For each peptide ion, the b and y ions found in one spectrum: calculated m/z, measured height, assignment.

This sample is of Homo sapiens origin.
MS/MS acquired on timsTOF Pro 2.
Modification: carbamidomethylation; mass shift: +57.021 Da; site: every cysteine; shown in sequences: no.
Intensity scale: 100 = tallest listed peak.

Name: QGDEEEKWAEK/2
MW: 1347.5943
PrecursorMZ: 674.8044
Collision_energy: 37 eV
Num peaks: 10
276.155 53 y2
430.157 60 b4
533.272 68 y4
661.367 65 y5
790.409 84 y6
1002.416 100 b8
1073.453 52 b9
1163.521 31 y9
1202.496 55 b10
1220.543 58 y10

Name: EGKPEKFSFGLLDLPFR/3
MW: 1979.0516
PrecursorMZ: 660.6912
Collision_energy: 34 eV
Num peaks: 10
419.240 40 y3
532.324 49 y4
647.351 36 y5
720.406 66 y12^2+
724.875 100 b13^2+
760.435 45 y6
816.425 13 b7
833.454 38 y14^2+
930.541 64 y8
1077.609 43 y9

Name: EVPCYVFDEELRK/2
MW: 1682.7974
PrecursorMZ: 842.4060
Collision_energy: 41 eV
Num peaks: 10
416.298 43 y3
674.383 77 y5
748.333 32 b6
789.410 62 y6
936.479 53 y7
1010.429 59 b8
1035.547 82 y8
1198.610 15 y9
1358.641 12 y10
1455.694 100 y11

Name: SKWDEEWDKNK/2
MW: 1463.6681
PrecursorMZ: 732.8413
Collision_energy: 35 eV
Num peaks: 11
389.251 59 y3
402.214 60 b3
504.278 67 y4
517.241 100 b4
646.283 63 b5
690.357 89 y5
819.400 61 y6
948.442 80 y7
1063.469 93 y8
1204.527 60 b9
1249.548 67 y9

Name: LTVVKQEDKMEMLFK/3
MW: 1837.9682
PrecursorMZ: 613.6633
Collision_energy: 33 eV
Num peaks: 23
294.181 4 y2
314.207 17 b3
407.265 23 y3
521.259 38 y8^2+
538.306 32 y4
651.342 27 b11^2+
667.348 25 y5
713.857 43 y11^2+
716.862 29 b12^2+
763.391 73 y12^2+
798.389 25 y6
798.472 30 b7
812.925 67 y13^2+
846.939 36 b14^2+
863.449 100 y14^2+
913.499 35 b8
926.484 31 y7
1041.511 4 y8
1041.594 30 b9
1170.553 20 y9
1298.612 14 y10
1426.707 25 y11
1432.717 23 b12

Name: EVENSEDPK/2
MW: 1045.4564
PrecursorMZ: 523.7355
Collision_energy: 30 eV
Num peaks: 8
244.166 100 y2
359.193 53 y3
488.235 21 y4
559.236 58 b5
575.267 80 y5
689.310 74 y6
803.305 52 b7
818.353 67 y7

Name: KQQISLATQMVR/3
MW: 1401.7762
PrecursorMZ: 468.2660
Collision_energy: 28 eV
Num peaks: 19
274.187 43 y2
293.171 40 b5^2+
317.671 24 y5^2+
385.219 37 b3
385.232 23 b7^2+
405.228 69 y3
435.756 21 b8^2+
498.303 32 b4
533.286 92 y4
565.305 18 b10^2+
585.336 50 b5
634.334 100 y5
698.420 21 b6
705.371 38 y6
769.457 26 b7
818.455 70 y7
870.504 16 b8
905.487 18 y8
998.563 15 b9

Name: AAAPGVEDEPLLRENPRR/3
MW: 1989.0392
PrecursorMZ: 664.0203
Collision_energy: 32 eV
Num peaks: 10
467.261 72 b6
470.775 17 y7^2+
575.844 63 y9^2+
596.304 20 b7
697.879 64 y11^2+
762.400 97 y12^2+
811.934 61 y13^2+
840.445 100 y14^2+
888.971 61 y15^2+
924.490 64 y16^2+

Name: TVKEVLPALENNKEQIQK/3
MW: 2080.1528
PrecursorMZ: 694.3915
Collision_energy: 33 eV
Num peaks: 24
329.218 44 b3
419.755 62 b8^2+
458.261 100 b4
540.819 86 b10^2+
557.329 66 b5
622.336 51 y10^2+
645.357 45 y5
670.413 42 b6
706.381 60 y12^2+
718.909 63 b13^2+
762.923 32 y13^2+
773.452 16 y6
783.430 48 b14^2+
812.457 95 y14^2+
838.503 34 b8
847.460 58 b15^2+
876.978 62 y15^2+
904.002 46 b16^2+
941.026 41 y16^2+
951.587 67 b9
1001.537 29 y8
1080.630 24 b10
1130.580 45 y9
1243.664 37 y10

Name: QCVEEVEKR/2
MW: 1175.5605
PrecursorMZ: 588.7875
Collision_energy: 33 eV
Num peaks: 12
289.096 29 b2
303.214 42 y2
388.165 96 b3
432.257 89 y3
517.208 28 b4
531.325 39 y4
646.250 40 b5
660.367 57 y5
745.319 22 b6
789.410 100 y6
888.479 24 y7
1048.509 30 y8